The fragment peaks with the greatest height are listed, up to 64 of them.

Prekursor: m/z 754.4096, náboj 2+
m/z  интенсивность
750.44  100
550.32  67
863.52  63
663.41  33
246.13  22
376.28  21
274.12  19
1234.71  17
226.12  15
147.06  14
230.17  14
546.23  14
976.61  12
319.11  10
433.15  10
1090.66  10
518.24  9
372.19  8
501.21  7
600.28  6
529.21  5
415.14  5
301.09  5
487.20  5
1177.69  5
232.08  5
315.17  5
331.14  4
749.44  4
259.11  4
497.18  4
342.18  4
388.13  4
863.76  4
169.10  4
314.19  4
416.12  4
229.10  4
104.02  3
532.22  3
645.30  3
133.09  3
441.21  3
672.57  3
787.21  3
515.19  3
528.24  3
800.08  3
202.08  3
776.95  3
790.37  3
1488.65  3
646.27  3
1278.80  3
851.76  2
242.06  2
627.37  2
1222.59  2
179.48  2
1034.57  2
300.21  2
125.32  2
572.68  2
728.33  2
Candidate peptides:
#1 VC[Propionamide]GSNLLSIC[Propionamide]K[TMT6plex] (secure)
Modified residues: propionamide on C2, propionamide on C10 and a TMT 6/10/11-plex tag on K11; Calculated mass: 1506.8101 Da; Share of listed intensity explained: 72%; Bonds covered: 9 of 10; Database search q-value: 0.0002; Protein match: Myelin proteolipid protein (Plp1, P60202); Location: 219-229; Organism: Mus musculus; Residues whose order the peaks leave open: V1-C2
Annotated peaks:
202.08,SN internal
230.17,tag ion
232.08,C[Propionamide]G internal
246.13,a2
259.11,GSN internal
274.12,b2
301.09,C[Propionamide]GS-H2O internal
315.17,SNL internal
319.11,C[Propionamide]GS internal
331.14,b3
372.19,GSNL internal
376.28,y1
433.15,C[Propionamide]GSN internal
515.19,b5-NH3
532.22,b5
550.32,y2
645.30,b6
663.41,y3
750.44,y4
863.52,y5
976.61,y6
1090.66,y7
1177.69,y8
1234.71,y9

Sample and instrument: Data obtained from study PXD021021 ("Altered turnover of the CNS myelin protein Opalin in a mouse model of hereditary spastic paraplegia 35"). The material is from Mus musculus. Conditions of this sample: material: brain myelin; mixed conditions: wild type and FA2H knockout at 6, 13 and 17 months. The digestion used trypsin. Instrument: LTQ Orbitrap Velos. Fragment m/z values are singly charged equivalents where a charge could be assigned, and as recorded otherwise.